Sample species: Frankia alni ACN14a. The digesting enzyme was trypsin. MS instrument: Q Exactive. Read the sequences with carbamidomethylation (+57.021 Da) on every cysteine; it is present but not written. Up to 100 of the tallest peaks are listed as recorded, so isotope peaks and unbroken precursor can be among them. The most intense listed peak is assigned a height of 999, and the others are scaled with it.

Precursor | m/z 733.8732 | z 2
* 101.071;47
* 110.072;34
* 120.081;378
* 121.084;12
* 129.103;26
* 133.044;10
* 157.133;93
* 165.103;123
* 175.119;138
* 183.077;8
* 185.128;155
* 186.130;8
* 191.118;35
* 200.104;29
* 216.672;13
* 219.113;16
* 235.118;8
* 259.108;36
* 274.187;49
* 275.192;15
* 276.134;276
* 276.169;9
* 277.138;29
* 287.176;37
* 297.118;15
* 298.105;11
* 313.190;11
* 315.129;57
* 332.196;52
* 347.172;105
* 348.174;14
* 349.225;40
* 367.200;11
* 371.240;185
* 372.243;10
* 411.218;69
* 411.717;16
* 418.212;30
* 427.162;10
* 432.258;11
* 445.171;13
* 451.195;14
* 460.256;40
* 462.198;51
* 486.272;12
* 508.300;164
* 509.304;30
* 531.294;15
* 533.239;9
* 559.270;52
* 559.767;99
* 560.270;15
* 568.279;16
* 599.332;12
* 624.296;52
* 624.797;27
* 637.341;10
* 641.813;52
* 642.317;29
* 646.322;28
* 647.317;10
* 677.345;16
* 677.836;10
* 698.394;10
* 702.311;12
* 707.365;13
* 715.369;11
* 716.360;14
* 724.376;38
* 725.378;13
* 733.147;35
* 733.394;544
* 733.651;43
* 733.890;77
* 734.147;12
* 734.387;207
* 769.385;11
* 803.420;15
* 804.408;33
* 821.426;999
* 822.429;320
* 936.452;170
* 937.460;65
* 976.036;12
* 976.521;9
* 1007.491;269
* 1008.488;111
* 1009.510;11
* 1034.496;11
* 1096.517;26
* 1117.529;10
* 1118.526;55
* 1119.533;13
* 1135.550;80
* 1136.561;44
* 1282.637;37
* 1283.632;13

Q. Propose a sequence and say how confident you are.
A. LAFQADPSEHPVR (high)

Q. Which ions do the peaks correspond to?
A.
175.119 y1
274.187 y2
371.240 y3
508.300 y4
637.341 y5
724.376 y6
821.426 y7
411.218 y7 2+
936.452 y8
1007.491 y9
1135.550 y10
568.279 y10 2+
641.813 y11 2+
185.128 b2
332.196 b3
460.256 b4
531.294 b5
646.322 b6
1096.517 b10
803.420 y7-H2O
804.408 y7-NH3
1117.529 y10-H2O
1118.526 y10-NH3
559.270 y10-H2O 2+
559.767 y10-NH3 2+
157.133 a2
432.258 a4
191.118 int(AF-CO)
200.104 int(QA)
219.113 int(AF)
235.118 int(HP)
276.134 int(FQ)
315.129 int(QAD)
347.172 int(AFQ)
418.212 int(AFQA)
451.195 int(PSEH)
462.198 int(FQAD)
647.317 int(PSEHPV)
101.071 Imm-Q
110.072 Imm-H
120.081 Imm-F
121.084 Imm-F iso1
186.130 b2 iso1
275.192 y2 iso1
277.138 int(FQ) iso1
348.174 int(AFQ) iso1
372.243 y3 iso1
411.717 y7 2+ iso1
509.304 y4 iso1
560.270 y10-NH3 2+ iso1
642.317 y11 2+ iso1
725.378 y6 iso1
822.429 y7 iso1
937.460 y8 iso1
1008.488 y9 iso1
1119.533 y10-NH3 iso1
1136.561 y10 iso1

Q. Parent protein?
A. Helicase (FRAAL0248, Q0RU19), residues 652 to 664.